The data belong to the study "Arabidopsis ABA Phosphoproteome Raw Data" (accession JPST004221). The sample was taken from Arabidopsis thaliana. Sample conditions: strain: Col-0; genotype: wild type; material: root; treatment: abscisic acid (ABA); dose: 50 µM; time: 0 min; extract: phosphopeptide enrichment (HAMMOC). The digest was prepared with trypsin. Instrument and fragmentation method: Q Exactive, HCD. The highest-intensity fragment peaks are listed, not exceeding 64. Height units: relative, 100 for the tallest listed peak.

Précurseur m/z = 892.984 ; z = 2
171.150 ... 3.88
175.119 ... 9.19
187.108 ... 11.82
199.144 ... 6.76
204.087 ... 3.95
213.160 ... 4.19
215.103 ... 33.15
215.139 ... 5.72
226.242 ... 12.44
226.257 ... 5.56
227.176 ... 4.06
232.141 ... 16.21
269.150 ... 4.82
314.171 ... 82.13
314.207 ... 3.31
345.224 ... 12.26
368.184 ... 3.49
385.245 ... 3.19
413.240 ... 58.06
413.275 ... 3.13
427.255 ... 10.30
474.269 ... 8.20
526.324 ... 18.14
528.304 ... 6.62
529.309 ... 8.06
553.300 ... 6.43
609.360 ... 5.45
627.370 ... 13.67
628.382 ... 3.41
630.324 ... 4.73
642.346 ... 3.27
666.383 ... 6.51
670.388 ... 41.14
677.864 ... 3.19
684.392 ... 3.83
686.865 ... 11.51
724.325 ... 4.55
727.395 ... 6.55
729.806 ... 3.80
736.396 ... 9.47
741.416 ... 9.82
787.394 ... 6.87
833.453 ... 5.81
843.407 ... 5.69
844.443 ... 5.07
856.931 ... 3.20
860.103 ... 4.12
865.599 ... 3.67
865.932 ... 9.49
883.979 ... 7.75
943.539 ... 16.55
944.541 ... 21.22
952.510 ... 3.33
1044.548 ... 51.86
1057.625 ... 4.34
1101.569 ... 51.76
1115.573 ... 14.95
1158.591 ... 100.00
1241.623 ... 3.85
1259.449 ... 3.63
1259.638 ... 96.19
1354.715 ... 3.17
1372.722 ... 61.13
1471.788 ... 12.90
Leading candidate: DVVVLTGGPNYPVELGR
Estimated probability: 99%
Theoretical neutral mass: 1783.9468 Da
Share of listed intensity explained: 83%
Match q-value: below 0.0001
Measured neutral mass: 1783.953 Da
Order taken from the database: D1-V2, P9-N10, P12-V13
Matched peaks: 171.150 = internal VV-CO | 175.119 = y_1 | 187.108 = a_2 | 199.144 = internal VV | 213.160 = internal VL | 215.103 = b_2 | 215.139 = internal LT | 232.141 = y_2 | 314.171 = b_3 | 314.207 = internal VLT | 345.224 = y_3 | 385.245 = a_4 | 413.240 = b_4 | 413.275 = internal VVLT | 474.269 = y_4 | 526.324 = b_5 | 609.360 = b_6-H2O | 627.370 = b_6 | 630.324 = y_12^2 | 666.383 = b_7-H2O | 670.388 = y_6 | 677.864 = y_13-H2O^2 | 684.392 = b_7 | 686.865 = y_13^2 | 727.395 = y_14-H2O^2 | 736.396 = y_14^2 | 741.416 = b_8 | 833.453 = y_7 | 883.979 = p-H2O^2 | 952.510 = b_10 | 1044.548 = y_9 | 1101.569 = y_10 | 1115.573 = b_11 | 1158.591 = y_11 | 1241.623 = y_12-H2O | 1259.638 = y_12 | 1354.715 = y_13-H2O | 1372.722 = y_13 | 1471.788 = y_14